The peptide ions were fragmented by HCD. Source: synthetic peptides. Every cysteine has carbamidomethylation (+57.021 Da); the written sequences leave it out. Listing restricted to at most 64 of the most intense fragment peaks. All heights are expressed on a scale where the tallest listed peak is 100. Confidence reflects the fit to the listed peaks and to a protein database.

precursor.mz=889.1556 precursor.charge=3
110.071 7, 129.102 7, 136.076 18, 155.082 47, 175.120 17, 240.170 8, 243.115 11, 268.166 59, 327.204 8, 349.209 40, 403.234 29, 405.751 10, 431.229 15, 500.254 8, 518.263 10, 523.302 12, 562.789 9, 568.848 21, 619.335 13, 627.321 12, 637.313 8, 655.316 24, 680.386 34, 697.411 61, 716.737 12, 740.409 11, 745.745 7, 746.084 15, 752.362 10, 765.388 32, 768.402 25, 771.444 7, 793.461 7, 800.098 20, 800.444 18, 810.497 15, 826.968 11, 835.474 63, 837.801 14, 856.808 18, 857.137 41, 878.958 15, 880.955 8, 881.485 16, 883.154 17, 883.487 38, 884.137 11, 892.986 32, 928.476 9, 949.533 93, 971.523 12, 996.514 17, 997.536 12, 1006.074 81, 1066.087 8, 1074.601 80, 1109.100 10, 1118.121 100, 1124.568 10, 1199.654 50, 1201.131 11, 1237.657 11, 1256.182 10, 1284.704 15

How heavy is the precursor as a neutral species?
2664.445 Da = 3 × (m/z − 1.00728).

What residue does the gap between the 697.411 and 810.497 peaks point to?
Measured gap 113.086 versus residue mass 113.084: a match to leucine or isoleucine (L/I).

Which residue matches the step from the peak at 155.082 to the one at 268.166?
A difference of 113.084 is observed; it matches leucine or isoleucine (L/I), residue mass 113.084.

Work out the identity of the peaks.
175.120: y1 +R, 697.411: y6, 349.209: y6 2+, 810.497: y7 +L, 405.751: y7 2+, 568.848: y10 2+ +LNV, 771.444: y13 2+ +LYE, 835.474: y14 2+ +Q, 892.986: y15 2+ +D, 949.533: y16 2+ +L, 1006.074: y17 2+ +L, 1074.601: y18 2+ +H, 1118.121: y19 2+ +S, 1199.654: y20 2+ +Y, 800.098: y20 3+, 1256.182: y21 2+ +L, 837.801: y21 3+, 1284.704: y22 2+ +G, 856.808: y22 3+, 155.082: b2 +PG, 268.166: b3 +L, 431.229: b4 +Y, 518.263: b5 +S, 655.316: b6 +H, 768.402: b7 +L, 881.485: b8 +L, 996.514: b9 +D, 1124.568: b10 +Q, 562.789: b10 2+, 1237.657: b11 +L, 619.335: b11 2+, 765.388: b13 2+ +YE, 878.958: b15 2+ +LN, 928.476: b16 2+ +V, 680.386: y6-NH3, 793.461: y7-NH3, 826.968: y14-NH3 2+, 1066.087: y18-NH3 2+, 1109.100: y19-H2O 2+, 500.254: b5-H2O, 637.313: b6-H2O, 240.170: a3, 403.234: a4, 627.321: a6, 740.409: a7, 883.154: p-H2O 3+, 883.487: p-NH3 3+, 327.204: internal-LNV, 523.302: internal-PPTAR, 110.071: Imm-H, 136.076: Imm-Y, 857.137: y22 3+ isotope

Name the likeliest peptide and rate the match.
PGLYSHLLDQLYELNVLPPTARR
Conf.: firm
Lower-ranked matches: none close